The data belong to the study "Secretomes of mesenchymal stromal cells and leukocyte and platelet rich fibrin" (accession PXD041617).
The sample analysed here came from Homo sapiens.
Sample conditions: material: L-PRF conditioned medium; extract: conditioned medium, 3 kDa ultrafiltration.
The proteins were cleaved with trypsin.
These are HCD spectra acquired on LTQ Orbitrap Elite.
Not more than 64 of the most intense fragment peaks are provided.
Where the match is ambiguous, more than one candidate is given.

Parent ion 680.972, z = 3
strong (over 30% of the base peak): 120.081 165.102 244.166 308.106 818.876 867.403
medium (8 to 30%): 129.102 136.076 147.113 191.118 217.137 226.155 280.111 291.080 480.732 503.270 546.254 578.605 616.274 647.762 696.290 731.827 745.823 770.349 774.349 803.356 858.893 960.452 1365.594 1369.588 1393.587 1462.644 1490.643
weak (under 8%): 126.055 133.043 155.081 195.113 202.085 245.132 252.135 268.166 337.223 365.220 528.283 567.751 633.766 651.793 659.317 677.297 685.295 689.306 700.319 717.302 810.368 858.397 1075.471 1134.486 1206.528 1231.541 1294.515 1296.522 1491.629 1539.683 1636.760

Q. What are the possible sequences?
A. FC[+57.0215]PPGLYMDERGDC[+57.0215]VPK
Certainty: confident, 99%

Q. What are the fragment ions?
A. 120.08 [immonium F] | 129.10 [y1-H2O] | 133.04 [immonium C(cam)] | 136.08 [immonium Y] | 147.11 [y1] | 155.08 [internal-PG] | 195.11 [internal-PP] | 226.16 [y2-H2O] | 244.17 [y2] | 252.14 [y4++] | 268.17 [internal-PGL] | 280.11 [a2] | 308.11 [b2] | 365.22 [internal-PPGL] | 480.73 [y8++] | 503.27 [y4] | 528.28 [internal-PPGLY] | 546.25 [y14+++] | 578.61 [y15+++] | 677.30 [internal-PGLYMD] | 685.30 [y11++] | 770.35 [y13++] | 810.37 [y14-NH3++] | 818.88 [y14++] | 858.40 [y15-H2O++] | 858.89 [y15-NH3++] | 867.40 [y15++] | 960.45 [y8] | 1075.47 [y9] | 1206.53 [y10] | 1369.59 [y11] | 1539.68 [y13] | 1636.76 [y14]